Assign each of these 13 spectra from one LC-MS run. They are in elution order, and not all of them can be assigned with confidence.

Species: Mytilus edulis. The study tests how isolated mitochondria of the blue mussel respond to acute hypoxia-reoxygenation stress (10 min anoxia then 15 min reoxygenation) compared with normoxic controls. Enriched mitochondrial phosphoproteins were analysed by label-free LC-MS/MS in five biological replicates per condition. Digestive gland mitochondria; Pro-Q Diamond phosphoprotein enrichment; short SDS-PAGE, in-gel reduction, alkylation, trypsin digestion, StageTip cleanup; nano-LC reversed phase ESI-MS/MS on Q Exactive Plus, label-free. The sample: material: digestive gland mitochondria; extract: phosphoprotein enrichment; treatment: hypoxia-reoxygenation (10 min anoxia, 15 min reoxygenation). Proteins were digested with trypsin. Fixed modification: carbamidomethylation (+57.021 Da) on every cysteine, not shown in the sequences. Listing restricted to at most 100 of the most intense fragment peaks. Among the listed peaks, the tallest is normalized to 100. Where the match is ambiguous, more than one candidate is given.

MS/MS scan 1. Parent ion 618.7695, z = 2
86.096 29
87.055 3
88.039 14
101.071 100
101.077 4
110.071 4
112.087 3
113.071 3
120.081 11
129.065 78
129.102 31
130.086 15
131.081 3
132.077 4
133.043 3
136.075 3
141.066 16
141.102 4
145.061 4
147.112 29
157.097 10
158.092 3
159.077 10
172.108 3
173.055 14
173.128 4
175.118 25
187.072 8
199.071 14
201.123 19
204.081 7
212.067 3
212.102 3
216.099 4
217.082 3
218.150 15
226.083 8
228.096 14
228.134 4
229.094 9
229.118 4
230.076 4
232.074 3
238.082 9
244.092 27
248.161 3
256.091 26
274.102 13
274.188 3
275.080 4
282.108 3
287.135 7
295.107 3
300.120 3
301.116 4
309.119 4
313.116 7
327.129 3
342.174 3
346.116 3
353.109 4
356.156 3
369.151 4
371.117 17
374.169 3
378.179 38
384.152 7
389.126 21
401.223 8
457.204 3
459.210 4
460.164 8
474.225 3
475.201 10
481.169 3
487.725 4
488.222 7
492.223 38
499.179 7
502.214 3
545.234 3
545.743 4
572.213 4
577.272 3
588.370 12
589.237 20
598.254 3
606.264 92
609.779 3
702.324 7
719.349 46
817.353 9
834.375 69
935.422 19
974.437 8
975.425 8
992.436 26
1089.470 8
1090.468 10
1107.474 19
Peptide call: GADGTDINNCAK selected as M+1 (99%)
From protein: EML1_2 (MEDL_64875, A0A8S3VAL6); Species: Mytilus edulis; Residues the ladder does not order: G1-A2
Assigned peaks: 86.096 -> Imm-L/I, 87.055 -> Imm-N, 88.039 -> Imm-D, 101.071 -> a2+, 129.065 -> b2+, 129.102 -> y1-H2O+, 130.086 -> y1-NH3+, 131.081 -> internal GT-CO, 133.043 -> Imm-C(cam), 141.066 -> internal GT-H2O, 145.061 -> internal DG-CO, 147.112 -> y1+, 159.077 -> internal GT, 173.055 -> internal DG, 187.072 -> internal AD, 199.071 -> internal TD-H2O, 201.123 -> y2-NH3+, 204.081 -> internal CA-CO, 216.099 -> a3+, 217.082 -> internal TD, 218.150 -> y2+, 226.083 -> b3-H2O+, 228.134 -> internal IN, 229.094 -> internal NN, 229.118 -> internal DI, 232.074 -> internal CA, 244.092 -> b3+, 256.091 -> internal DGT-H2O, 274.102 -> internal DGT, 275.080 -> internal NC, 301.116 -> b4+, 342.174 -> internal INN, 346.116 -> internal NCA, 378.179 -> y3+, 384.152 -> b5-H2O+, 389.126 -> internal DGTD, 457.204 -> internal DINN, 459.210 -> y8-H2O++, 487.725 -> y9-H2O++, 488.222 -> y9-H2O++ iso1, 492.223 -> y4+, 499.179 -> b6-H2O+, 545.234 -> y10-H2O++, 589.237 -> y5-NH3+, 606.264 -> y5+, 702.324 -> y6-NH3+, 719.349 -> y6+, 817.353 -> y7-NH3+, 834.375 -> y7+, 935.422 -> y8+, 974.437 -> y9-H2O+, 975.425 -> y9-NH3+, 992.436 -> y9+, 1107.474 -> y10+

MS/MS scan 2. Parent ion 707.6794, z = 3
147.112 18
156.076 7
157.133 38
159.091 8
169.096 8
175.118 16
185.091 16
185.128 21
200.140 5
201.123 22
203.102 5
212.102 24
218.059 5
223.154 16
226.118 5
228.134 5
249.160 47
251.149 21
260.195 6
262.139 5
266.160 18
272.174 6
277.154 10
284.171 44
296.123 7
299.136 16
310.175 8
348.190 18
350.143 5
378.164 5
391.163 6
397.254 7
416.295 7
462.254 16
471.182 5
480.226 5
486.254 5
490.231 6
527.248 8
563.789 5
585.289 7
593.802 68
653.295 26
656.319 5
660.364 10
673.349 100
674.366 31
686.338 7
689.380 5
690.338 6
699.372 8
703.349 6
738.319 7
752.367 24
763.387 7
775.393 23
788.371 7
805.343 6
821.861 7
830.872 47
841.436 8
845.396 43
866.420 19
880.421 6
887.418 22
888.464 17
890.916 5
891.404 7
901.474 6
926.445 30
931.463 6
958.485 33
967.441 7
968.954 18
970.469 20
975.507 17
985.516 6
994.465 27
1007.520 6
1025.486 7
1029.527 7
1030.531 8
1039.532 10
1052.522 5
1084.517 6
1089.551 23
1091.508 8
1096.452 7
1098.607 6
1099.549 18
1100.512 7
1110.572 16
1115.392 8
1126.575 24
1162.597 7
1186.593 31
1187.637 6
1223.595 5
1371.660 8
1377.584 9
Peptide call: M(ox)KDVYVQNPALGDPNSLDK selected as M+1 (98%)
From protein: FNBP1 (MEDL_18823, A0A8S3R946); Species: Mytilus edulis; Residues the ladder does not order: M1-D3, P14-N15, S16-L17
Assigned peaks: 147.112 -> y1+, 262.139 -> y2+, 299.136 -> internal PNS, 378.164 -> internal DVY, 391.163 -> b3+, 462.254 -> y4+, 490.231 -> b4+, 527.248 -> internal PNSLD, 563.789 -> y11++, 653.295 -> b5+, 656.319 -> y6-NH3+, 673.349 -> y6+, 752.367 -> b6+, 788.371 -> y7+, 845.396 -> y8+, 880.421 -> b7+, 958.485 -> y9+, 994.465 -> b8+, 1029.527 -> y10+, 1030.531 -> y10+ iso1, 1091.508 -> b9+, 1126.575 -> y11+, 1223.595 -> y12-NH3+

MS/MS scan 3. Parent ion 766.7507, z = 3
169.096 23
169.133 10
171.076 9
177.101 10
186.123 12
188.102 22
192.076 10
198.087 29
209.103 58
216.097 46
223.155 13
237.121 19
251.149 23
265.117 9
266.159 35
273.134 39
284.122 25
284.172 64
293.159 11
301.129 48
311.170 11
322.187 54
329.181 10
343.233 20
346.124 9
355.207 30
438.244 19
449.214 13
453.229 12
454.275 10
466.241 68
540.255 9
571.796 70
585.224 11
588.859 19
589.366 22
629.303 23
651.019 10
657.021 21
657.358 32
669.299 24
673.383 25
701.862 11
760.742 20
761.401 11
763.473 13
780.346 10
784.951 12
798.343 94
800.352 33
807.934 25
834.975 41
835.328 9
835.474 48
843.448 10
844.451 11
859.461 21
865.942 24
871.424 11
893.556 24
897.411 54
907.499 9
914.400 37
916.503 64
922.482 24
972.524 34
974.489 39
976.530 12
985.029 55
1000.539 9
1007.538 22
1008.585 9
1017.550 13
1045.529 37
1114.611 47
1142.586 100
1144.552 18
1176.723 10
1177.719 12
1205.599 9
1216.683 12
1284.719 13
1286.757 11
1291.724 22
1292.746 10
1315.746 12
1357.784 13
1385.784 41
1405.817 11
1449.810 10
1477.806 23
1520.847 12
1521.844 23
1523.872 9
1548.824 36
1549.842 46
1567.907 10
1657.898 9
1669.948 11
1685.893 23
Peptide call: NTLHYTYLDTVGRPVIVAHK selected as M+1 (99%)
Residues the ladder does not order: N1-T2, Y7-L8, T10-R13, P14-V15, H19-K20
Assigned peaks: 188.102 -> a2+, 198.087 -> b2-H2O+, 216.097 -> b2+, 266.159 -> y2-H2O+, 284.172 -> y2+, 311.170 -> b3-H2O+, 329.181 -> b3+, 355.207 -> y3+, 438.244 -> a4+, 449.214 -> b4-NH3+, 454.275 -> y4+, 466.241 -> b4+, 588.859 -> y11++, 589.366 -> y11++ iso1, 629.303 -> b5+, 657.021 -> y17+++, 657.358 -> y17+++ iso1, 760.742 -> prec-NH3+++, 763.473 -> y7+, 834.975 -> y15++, 835.474 -> y15++ iso1, 865.942 -> b15++, 907.499 -> y16-H2O++, 916.503 -> y16++, 922.482 -> b16++, 976.530 -> y17-NH3++, 985.029 -> y17++, 1007.538 -> b18++, 1176.723 -> y11+, 1177.719 -> y11+ iso1, 1291.724 -> y12+, 1567.907 -> y14+

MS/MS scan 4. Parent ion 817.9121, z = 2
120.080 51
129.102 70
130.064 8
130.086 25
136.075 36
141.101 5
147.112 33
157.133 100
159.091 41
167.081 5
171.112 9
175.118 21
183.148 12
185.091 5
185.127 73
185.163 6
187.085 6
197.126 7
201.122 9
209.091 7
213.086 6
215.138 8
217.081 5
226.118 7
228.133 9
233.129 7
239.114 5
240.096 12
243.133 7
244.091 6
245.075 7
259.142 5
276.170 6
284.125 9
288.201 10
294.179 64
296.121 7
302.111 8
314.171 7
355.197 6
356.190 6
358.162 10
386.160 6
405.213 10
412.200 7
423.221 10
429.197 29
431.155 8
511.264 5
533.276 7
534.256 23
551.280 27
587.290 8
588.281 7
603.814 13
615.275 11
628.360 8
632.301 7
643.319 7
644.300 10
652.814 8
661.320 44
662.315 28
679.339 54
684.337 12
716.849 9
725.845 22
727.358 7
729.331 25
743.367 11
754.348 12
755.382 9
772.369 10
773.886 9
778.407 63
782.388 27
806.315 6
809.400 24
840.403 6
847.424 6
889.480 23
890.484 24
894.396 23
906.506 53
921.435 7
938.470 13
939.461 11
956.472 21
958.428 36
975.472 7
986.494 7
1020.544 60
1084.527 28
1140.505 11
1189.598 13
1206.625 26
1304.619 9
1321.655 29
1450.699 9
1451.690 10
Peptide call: none found

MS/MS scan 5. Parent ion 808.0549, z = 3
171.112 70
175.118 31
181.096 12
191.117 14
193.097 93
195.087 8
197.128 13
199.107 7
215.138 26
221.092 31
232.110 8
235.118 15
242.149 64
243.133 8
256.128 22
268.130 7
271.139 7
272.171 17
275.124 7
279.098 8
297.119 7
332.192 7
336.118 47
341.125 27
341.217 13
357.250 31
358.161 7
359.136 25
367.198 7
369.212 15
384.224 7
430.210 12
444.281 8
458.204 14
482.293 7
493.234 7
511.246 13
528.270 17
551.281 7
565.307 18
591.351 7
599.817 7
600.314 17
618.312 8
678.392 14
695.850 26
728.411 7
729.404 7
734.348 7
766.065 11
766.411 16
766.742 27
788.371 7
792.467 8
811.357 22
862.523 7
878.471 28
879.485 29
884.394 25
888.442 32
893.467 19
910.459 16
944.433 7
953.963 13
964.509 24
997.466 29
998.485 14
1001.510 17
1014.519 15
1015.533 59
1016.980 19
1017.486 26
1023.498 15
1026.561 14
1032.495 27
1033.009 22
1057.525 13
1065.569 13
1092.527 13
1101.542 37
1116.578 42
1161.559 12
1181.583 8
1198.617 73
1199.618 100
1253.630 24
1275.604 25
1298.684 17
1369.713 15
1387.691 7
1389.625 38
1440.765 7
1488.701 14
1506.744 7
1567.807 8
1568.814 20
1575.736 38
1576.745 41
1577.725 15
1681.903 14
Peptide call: GIAFPTCVSVNNCICHFSPLK selected as M+1 (99%)
From protein: Proliferation-associated protein 2G4,Proliferation-associated protein A,Curved DNA-binding protein,ERBB-3 BINDING PROTEIN 1 (MEDL_14634, A0A8S3QZ18); Species: Mytilus edulis; Residues the ladder does not order: G1-I2, P5-V8, P19-K21
Assigned peaks: 171.112 -> b2+, 242.149 -> b3+, 341.125 -> internal PTC-H2O, 357.250 -> y3+, 359.136 -> internal PTC, 444.281 -> y4+, 458.204 -> internal PTCV, 591.351 -> y5+, 728.411 -> y6+, 788.371 -> y13++, 888.442 -> y7+, 1001.510 -> y8+, 1014.519 -> b10-H2O+, 1016.980 -> y17++, 1017.486 -> y17++ iso1, 1161.559 -> y9+, 1275.604 -> y10+, 1389.625 -> y11+, 1488.701 -> y12+, 1575.736 -> y13+, 1576.745 -> y13+ iso1

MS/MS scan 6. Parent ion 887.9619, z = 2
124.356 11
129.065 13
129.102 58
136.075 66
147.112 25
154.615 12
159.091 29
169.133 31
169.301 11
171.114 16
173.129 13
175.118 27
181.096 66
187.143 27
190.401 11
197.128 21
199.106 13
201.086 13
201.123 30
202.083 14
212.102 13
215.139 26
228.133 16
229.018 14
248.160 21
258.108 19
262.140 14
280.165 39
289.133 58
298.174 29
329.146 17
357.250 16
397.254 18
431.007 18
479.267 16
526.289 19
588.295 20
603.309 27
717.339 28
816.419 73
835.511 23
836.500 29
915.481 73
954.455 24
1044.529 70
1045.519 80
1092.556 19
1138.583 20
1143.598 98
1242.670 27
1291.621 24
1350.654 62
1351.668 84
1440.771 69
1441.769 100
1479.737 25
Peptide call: WFPTVVEVVNPTETR selected as M+1 (99%)
From protein: ADPGK (MEDL_23858, A0A8S3RU46); Species: Mytilus edulis; Residues the ladder does not order: W1-F2, P3-T4, V9-N10, P11-T14
Assigned peaks: 159.091 -> Imm-W, 175.118 -> y1+, 280.165 -> internal PTV-H2O, 298.174 -> internal PTV, 526.289 -> internal PTVVE, 603.309 -> y5+, 816.419 -> y7+, 915.481 -> y8+, 1044.529 -> y9+, 1143.598 -> y10+, 1242.670 -> y11+, 1440.771 -> y13+, 1441.769 -> y13+ iso1

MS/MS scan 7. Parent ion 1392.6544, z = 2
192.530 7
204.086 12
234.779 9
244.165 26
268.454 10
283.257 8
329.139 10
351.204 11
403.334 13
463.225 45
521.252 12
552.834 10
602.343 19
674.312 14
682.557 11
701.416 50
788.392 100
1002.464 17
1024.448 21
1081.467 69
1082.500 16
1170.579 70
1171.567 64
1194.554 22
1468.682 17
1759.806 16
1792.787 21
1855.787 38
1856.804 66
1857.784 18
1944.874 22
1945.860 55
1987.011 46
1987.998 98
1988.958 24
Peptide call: APVTVEELGEQYCLLGPYNESCVR selected as M+1 (55%)
Assigned peaks: 351.204 -> b4-H2O+, 521.252 -> y4+, 1024.448 -> y8+, 1081.467 -> y9+, 1194.554 -> y10+, 1944.874 -> y16+

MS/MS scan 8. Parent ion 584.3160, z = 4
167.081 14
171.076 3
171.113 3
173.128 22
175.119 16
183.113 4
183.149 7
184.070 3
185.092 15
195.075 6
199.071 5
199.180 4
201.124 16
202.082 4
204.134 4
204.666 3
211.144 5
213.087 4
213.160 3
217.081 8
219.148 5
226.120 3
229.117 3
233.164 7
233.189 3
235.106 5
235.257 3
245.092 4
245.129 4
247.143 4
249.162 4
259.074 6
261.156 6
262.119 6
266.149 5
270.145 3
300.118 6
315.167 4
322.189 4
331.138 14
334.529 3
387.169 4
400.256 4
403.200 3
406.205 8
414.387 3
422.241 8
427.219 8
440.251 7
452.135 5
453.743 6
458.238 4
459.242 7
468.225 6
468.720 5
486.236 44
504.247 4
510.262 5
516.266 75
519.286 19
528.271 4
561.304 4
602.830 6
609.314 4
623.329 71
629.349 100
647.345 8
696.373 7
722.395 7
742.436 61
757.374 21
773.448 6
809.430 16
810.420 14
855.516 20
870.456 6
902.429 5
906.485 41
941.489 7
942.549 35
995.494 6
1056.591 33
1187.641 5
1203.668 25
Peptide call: EM(ox)KVPLTDTVFNSLIIGHFR selected as M+1 (99%)
Residues the ladder does not order: E1-V4, P5-L6, T7-V10
Assigned peaks: 171.113 -> internal IG, 173.128 -> internal TV-CO, 175.119 -> y1+, 183.113 -> internal TV-H2O, 183.149 -> internal PL-CO, 184.070 -> internal NS-H2O, 199.071 -> internal TD-H2O, 201.124 -> internal TV, 202.082 -> internal NS, 211.144 -> internal PL, 213.087 -> b2-CH4SO+, 217.081 -> internal TD, 219.148 -> internal VF-CO, 247.143 -> internal VF, 259.074 -> b2-H2O+, 262.119 -> internal FN, 315.167 -> internal NSL, 322.189 -> y2+, 387.169 -> b3-H2O+, 427.219 -> internal PLTD, 440.251 -> b4-CH4SO+, 459.242 -> y3+, 486.236 -> b4-H2O+, 504.247 -> b4+, 516.266 -> y4+, 629.349 -> y5+, 696.373 -> b6-H2O+, 742.436 -> y6+, 810.420 -> y14++, 855.516 -> y7+, 906.485 -> y16-H2O++, 942.549 -> y8+, 1056.591 -> y9+, 1203.668 -> y10+

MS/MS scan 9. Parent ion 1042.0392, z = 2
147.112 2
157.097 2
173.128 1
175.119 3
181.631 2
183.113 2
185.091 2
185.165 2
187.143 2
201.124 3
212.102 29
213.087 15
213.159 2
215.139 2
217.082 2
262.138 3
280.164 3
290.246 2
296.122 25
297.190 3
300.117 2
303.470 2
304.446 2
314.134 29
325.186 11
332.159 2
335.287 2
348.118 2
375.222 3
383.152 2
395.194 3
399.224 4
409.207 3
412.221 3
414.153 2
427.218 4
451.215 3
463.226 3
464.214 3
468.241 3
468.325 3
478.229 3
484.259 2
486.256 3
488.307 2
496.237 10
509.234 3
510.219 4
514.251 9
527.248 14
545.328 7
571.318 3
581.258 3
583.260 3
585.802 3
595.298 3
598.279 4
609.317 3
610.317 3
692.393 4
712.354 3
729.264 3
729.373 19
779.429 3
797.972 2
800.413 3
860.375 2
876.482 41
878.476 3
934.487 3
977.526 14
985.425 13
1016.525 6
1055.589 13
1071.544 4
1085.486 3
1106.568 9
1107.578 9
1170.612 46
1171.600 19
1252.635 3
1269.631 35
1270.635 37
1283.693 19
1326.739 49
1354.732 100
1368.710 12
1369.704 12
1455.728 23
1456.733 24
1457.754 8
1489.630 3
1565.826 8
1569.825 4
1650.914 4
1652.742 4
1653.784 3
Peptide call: ISPDTLSVYETPSFGLLDK selected as M+1 (99%)
Residues the ladder does not order: I1-S2, P3-T5
Assigned peaks: 147.112 -> y1+, 173.128 -> a2+, 183.113 -> b2-H2O+, 201.124 -> b2+, 262.138 -> y2+, 280.164 -> b3-H2O+, 296.122 -> internal PDT-H2O, 300.117 -> internal SPD, 314.134 -> internal PDT, 332.159 -> internal PSF, 375.222 -> y3+, 395.194 -> b4-H2O+, 399.224 -> internal GLLD, 427.218 -> internal PDTL, 486.256 -> a5+, 488.307 -> y4+, 496.237 -> b5-H2O+, 514.251 -> b5+, 545.328 -> y5+, 609.317 -> b6-H2O+, 610.317 -> b6-H2O+ iso1, 692.393 -> y6+, 779.429 -> y7+, 876.482 -> y8+, 977.526 -> y9+, 1106.568 -> y10+, 1107.578 -> y10+ iso1, 1269.631 -> y11+, 1270.635 -> y11+ iso1, 1368.710 -> y12+, 1369.704 -> y12+ iso1, 1455.728 -> y13+, 1456.733 -> y13+ iso1

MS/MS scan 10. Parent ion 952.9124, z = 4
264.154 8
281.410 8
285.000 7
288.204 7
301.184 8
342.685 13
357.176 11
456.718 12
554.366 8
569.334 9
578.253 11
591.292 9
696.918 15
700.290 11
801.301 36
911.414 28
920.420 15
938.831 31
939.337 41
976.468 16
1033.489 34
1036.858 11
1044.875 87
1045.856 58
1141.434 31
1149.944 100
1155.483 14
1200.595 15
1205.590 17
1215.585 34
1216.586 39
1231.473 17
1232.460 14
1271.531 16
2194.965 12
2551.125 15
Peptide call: VLDQIDEYGISIYPLPDCDSDEDEDYREQCR selected as M+1 (90%)
From protein: SEPT2 (MEDL_3135, A0A8S3PX86); Species: Mytilus edulis; Residues the ladder does not order: V1-I5, D6-Y8, I10-I12, P14-L15, P16-D17, C18-D19, S20-D21, E22-D23, E24-D25, Y26-R31
Assigned peaks: 357.176 -> internal LDQ, 569.334 -> b5+, 578.253 -> y8++, 696.918 -> y16+++, 700.290 -> y10++, 801.301 -> y12++, 911.414 -> y6+, 938.831 -> y14++, 939.337 -> y14++ iso1, 976.468 -> b8+, 1033.489 -> b9+, 1044.875 -> y16++, 1141.434 -> y18-NH3++, 1149.944 -> y18++, 1155.483 -> y8+, 1215.585 -> b11-H2O+, 1216.586 -> b11-NH3+, 1231.473 -> y19++

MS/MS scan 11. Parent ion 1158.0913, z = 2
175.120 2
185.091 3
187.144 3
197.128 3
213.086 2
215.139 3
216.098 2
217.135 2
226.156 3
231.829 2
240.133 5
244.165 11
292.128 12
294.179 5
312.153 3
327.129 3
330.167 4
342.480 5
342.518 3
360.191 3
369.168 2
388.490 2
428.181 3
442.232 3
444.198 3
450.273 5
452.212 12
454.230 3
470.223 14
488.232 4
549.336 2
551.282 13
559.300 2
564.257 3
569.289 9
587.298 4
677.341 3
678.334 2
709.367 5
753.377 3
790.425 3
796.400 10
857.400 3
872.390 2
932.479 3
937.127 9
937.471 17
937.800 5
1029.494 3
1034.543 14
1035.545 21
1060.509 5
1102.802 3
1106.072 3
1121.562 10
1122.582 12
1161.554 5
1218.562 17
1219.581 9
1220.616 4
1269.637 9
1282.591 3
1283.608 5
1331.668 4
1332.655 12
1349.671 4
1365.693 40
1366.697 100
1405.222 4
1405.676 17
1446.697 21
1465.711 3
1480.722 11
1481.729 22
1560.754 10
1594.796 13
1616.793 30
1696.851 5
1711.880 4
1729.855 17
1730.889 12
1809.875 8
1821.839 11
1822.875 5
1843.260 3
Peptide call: LTYQN(deam)TLDPFSPFLLCASAR (50%); LTYQNTLDPFSPFLLCASAR selected as M+1 (35%)
The extra dalton could be deamidation or an isotope peak.
Assigned peaks (best match): 175.120 -> y1+, 187.144 -> a2+, 197.128 -> b2-H2O+, 215.139 -> b2+, 360.191 -> b3-H2O+, 564.257 -> y5+, 677.341 -> y6+, 790.425 -> y7+, 1029.494 -> b9-H2O+, 1034.543 -> y9+, 1121.562 -> y10+, 1365.693 -> y12+, 1480.722 -> y13+, 1809.875 -> y16+

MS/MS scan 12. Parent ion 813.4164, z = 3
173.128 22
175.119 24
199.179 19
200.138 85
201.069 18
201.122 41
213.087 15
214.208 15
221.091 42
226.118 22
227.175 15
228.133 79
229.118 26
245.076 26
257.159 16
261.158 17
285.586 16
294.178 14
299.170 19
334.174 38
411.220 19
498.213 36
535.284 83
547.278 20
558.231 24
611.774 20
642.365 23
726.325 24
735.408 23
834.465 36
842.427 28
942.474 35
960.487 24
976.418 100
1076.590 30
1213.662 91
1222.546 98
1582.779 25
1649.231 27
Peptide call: YGIICM(ox)EDLIHEIVTVGPSFK selected as M+1 (90%)
From protein: Large ribosomal subunit protein uL30 (MEDL_51395, A0A8S3TYC4); Species: Mytilus edulis; Residues the ladder does not order: Y1-G2, I4-I10, E12-I13, T15-V16, G17-S19, F20-K21
Assigned peaks: 221.091 -> b2+, 294.178 -> y2+, 334.174 -> b3+, 535.284 -> y5+, 735.408 -> y7+, 834.465 -> y8+, 1076.590 -> y10+, 1213.662 -> y11+

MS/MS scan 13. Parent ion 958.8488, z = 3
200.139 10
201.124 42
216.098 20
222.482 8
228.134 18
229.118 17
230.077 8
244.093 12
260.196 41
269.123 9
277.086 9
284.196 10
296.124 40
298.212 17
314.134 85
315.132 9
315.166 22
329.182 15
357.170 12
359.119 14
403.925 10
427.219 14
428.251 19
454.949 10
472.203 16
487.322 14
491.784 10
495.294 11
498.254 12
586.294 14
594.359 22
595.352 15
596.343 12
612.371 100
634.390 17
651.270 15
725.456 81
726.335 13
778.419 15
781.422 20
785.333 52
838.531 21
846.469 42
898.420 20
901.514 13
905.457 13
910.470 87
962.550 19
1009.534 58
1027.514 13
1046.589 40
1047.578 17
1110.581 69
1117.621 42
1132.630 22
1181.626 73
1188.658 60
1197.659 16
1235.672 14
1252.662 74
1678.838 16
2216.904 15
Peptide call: no reliable match